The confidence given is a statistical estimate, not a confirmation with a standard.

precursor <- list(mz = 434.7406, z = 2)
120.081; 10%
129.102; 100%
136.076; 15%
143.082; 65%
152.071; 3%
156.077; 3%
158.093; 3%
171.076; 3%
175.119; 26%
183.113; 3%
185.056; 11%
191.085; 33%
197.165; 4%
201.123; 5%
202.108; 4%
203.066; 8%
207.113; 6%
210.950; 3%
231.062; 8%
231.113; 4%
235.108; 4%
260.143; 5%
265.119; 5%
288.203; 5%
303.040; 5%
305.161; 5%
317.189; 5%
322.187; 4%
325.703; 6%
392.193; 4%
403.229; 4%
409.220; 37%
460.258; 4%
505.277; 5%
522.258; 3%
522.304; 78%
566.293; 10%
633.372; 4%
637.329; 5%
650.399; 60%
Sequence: SMKLSFR (near certain)
Mods: none; Backbone bonds with an ion: 5 of 6; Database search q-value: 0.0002; Source protein: Chromogranin-A (CHGA, P10645); Measured neutral mass: 867.467 Da; Termini: one end was not made by the enzyme
Fragment annotation: 522.304 y4+, 650.399 y5+, 409.220 y3+, 191.085 a2+, 175.119 y1+, 120.081 immonium F, 207.113 internal-SF-CO, 325.703 y5++, 305.161 y2-NH3+, 201.123 internal-LS, 317.189 y5-NH3++, 505.277 y4-NH3+, 260.143 internal-MK, 322.187 y2+, 633.372 y5-NH3+, 392.193 y3-NH3+, 235.108 internal-SF, 460.258 b4+, 183.113 internal-LS-H2O, 158.093 y1-NH3+

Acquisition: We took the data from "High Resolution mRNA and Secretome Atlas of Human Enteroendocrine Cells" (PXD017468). The sample was taken from Homo sapiens. The enzyme used for digestion was trypsin. Spectra were acquired by HCD fragmentation; the instrument was Q Exactive HF.